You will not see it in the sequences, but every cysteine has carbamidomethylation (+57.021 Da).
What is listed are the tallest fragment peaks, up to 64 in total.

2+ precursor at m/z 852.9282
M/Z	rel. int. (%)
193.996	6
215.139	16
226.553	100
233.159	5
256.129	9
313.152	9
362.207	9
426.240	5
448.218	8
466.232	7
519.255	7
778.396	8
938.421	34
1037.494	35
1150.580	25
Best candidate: ELGPSALVCSTEVNTK
Est. probability: 90%
Modifications: only the fixed ones | Elemental formula: C71H121N19O27S | Theoretical neutral mass: 1703.8400 Da | Cleavages seen: 5 of 15 | Protein match: Probable glycine dehydrogenase (decarboxylating) subunit 1 (gcvPA, A0A1M7SI17) | Location: 414-429 | Taxon: Fervidobacterium gondwanense | Measured neutral mass: 1703.842 Da
Peak assignments: 215.14 a2, 256.13 int(PSA), 313.15 int(GPSA), 362.21 y3, 466.23 b5-H2O, 519.26 y9²⁺, 778.40 y7, 938.42 y8, 1037.49 y9, 1150.58 y10

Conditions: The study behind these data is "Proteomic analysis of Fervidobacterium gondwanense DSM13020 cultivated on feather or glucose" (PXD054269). Source species: Fervidobacterium gondwanense DSM 13020. Recorded for this sample: strain: DSM 13020; genome: CP126501. Enzymatic digestion was performed using trypsin. The data come from Orbitrap Exploris 480.